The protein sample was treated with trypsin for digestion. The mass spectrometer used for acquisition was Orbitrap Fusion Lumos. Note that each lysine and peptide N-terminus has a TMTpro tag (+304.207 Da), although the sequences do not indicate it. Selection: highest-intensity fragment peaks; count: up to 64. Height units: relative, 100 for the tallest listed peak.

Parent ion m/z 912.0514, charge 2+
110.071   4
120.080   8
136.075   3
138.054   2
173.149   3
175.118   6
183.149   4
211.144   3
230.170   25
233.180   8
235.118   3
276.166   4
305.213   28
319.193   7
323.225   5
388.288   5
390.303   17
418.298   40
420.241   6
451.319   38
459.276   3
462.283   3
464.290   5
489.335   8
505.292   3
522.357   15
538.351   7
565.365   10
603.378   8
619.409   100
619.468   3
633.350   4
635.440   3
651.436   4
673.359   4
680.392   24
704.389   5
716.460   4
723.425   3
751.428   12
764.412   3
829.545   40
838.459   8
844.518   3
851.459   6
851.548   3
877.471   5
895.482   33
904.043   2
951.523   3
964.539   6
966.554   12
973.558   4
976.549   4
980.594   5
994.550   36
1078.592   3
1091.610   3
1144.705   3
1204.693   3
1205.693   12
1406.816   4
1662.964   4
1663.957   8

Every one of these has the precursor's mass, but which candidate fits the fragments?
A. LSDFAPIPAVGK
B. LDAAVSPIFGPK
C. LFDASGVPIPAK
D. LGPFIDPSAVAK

C, namely LFDASGVPIPAK.

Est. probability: 99%
Assignments: [(451.319, "y1"), (522.357, "y2"), (619.409, "y3"), (829.545, "y5"), (418.298, "b1"), (565.365, "b2"), (680.392, "b3"), (751.428, "b4"), (838.459, "b5"), (895.482, "b6"), (994.550, "b7"), (1091.610, "b8"), (1204.693, "b9"), (877.471, "b6-H2O"), (976.549, "b7-H2O"), (390.303, "a1"), (966.554, "a7"), (183.149, "internal PI-CO"), (211.144, "internal PI"), (120.080, "imm F"), (305.213, "intact tag")]